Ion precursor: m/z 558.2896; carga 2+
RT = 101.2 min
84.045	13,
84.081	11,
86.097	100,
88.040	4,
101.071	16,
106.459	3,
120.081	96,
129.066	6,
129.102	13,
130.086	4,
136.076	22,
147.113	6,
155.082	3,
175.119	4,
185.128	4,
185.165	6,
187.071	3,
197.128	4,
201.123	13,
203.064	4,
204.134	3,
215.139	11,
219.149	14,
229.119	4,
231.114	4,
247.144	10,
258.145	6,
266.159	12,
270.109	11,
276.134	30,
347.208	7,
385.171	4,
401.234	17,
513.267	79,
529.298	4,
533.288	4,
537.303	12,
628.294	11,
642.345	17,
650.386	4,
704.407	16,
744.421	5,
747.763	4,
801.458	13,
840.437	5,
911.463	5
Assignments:
  147.113 y1
  204.134 y2
  513.267 y5
  628.294 y6
  129.066 b2
  276.134 b3
  129.102 y1-H2O
  130.086 y1-NH3
  101.071 a2
  201.123 internal LD-CO
  219.149 internal FV-CO
  229.119 internal LD
  247.144 internal FV
  270.109 internal PDG
  84.081 Imm-K-NH3
  86.097 Imm-L/I
  88.040 Imm-D
  120.081 Imm-F
Leading candidate: GAFVLDPPDGK
Certainty: almost certain
PTMs: none
Elemental formula: C51H78N12O16
Calculated mass: 1114.5659 Da
Precursor error: -1.1 ppm
Intensity explained: 67%
Bonds covered: 6 of 10
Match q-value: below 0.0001
From protein: Glycoside hydrolase family 5 domain-containing protein (THAPSDRAFT_25507, B8LDK2)
Neutral mass: 1114.565 Da
Order not fixed by the main ion series: G1-A2, V4-L5, P7-D9

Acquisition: Sample conditions: organism: Thalassiosira pseudonana; strain: CCMP1335; material: whole cells; treatment: zinc added (no cobalt); time: log phase; medium: EDTA-buffered trace metal seawater medium. The peptides result from digestion with trypsin. MS/MS acquired on Q Exactive.